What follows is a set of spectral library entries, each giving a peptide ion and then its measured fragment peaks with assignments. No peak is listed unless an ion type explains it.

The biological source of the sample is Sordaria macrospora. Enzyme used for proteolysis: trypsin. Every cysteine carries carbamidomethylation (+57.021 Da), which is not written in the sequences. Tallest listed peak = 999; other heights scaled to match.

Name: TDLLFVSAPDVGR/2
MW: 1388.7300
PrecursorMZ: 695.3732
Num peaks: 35
120.081 47 imm. F
175.118 29 y(1)
189.087 14 a(2)
199.180 34 LL-CO internal
201.124 16 DL-CO internal
213.086 12 PD internal
217.082 212 b(2)
219.149 18 FV-CO internal
227.176 49 LL internal
229.119 24 DL internal
232.141 45 y(2)
247.145 21 FV internal
261.159 56 LF internal
302.171 57 a(3)
312.156 28 b(3)-H2O
330.165 580 b(3)
331.208 287 y(3)
342.202 38 DLL internal
360.228 21 LFV internal
374.242 22 LLF internal
415.252 34 a(4)
425.238 29 b(4)-H2O
443.250 137 b(4)
526.261 50 y(5)-NH3
543.289 271 y(5)
562.320 58 a(5)
572.304 41 b(5)-H2O
590.318 63 b(5)
614.324 232 y(6)
671.377 13 b(6)-H2O
689.380 13 b(6)
701.357 830 y(7)
800.425 726 y(8)
947.494 999 y(9)
1060.580 223 y(10)
Chance of being right: 99%

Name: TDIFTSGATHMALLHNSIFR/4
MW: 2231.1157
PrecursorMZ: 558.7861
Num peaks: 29
175.119 143 y(1)
189.087 566 a(2)
201.123 289 SI internal
217.082 999 b(2)
221.128 426 FT-CO internal
229.119 80 DI internal
231.113 115 FT-H2O internal
233.164 381 IF-CO internal
239.114 97 TH internal
249.123 174 FT internal
261.160 141 IF internal
269.107 78 HM internal
305.160 39 y(2)-NH3
312.155 41 b(3)-H2O
317.145 38 TSGA internal
322.187 63 y(2)
330.165 209 b(3)
435.270 65 y(3)
522.302 296 y(4)
619.317 60 y(5)-NH3
636.346 824 y(5)
773.404 995 y(6)
886.492 400 y(7)
999.576 268 y(8)
1070.609 787 y(9)
1201.652 358 y(10)
1338.704 282 y(11)
1654.835 338 y(15)
1755.896 288 y(16)
Chance of being right: 99%

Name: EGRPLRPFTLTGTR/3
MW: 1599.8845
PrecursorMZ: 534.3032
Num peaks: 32
120.081 382 imm. F
158.092 95 y(1)-NH3
175.119 246 y(1)
217.134 71 PF-CO internal
245.129 37 PF internal
315.177 34 a(3)
325.162 40 b(3)-H2O
333.187 84 y(3)
343.173 166 b(3)
367.247 39 RPL internal
395.222 32 b(7)-NH3(2+)
434.236 204 y(4)
446.748 36 y(8)(2+)
491.288 306 y(13)(3+)
547.319 173 y(5)
553.316 33 b(5)
581.340 35 y(10)(2+)
648.368 269 y(6)
692.384 188 b(6)-NH3
699.400 33 y(12)-NH3(2+)
704.886 49 b(13)-H2O(2+)
709.415 263 b(6)
727.911 72 y(13)-NH3(2+)
795.433 77 y(7)
892.489 400 y(8)
936.502 37 b(8)-NH3
1048.591 72 y(9)
1240.716 96 y(11)-H2O
1258.725 999 y(11)
1268.714 62 b(11)
1325.733 174 b(12)
1426.787 243 b(13)
Chance of being right: 99%

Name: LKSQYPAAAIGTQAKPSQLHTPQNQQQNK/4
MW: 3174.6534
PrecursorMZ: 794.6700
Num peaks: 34
225.157 53 b(2)-NH3
226.118 86 PQ internal
240.134 128 PAA internal
242.186 404 b(2)
244.132 31 y(2)-NH3
261.155 72 y(2)
311.172 273 PAAA internal
329.217 52 b(3)
340.160 34 PQN internal
358.171 32 GTQA internal
372.186 110 y(3)-NH3
379.163 183 SQY internal
389.214 30 y(3)
424.254 136 PAAAI internal
440.250 42 b(4)-NH3
492.745 43 y(8)(2+)
602.325 35 b(5)-H2O
620.344 251 b(5)
759.371 46 y(6)
859.457 104 b(8)
887.444 38 y(7)
907.129 39 y(25)(3+)
930.505 338 b(9)
967.454 53 y(8)-NH3
984.487 999 y(8)
1043.574 40 b(10)
1068.525 36 y(9)-NH3
1085.553 196 y(9)
1204.584 39 y(10)-H2O
1205.557 43 y(10)-NH3
1222.599 70 y(10)
1335.699 37 y(11)
1647.793 262 y(14)
2133.075 434 y(19)
Chance of being right: 99%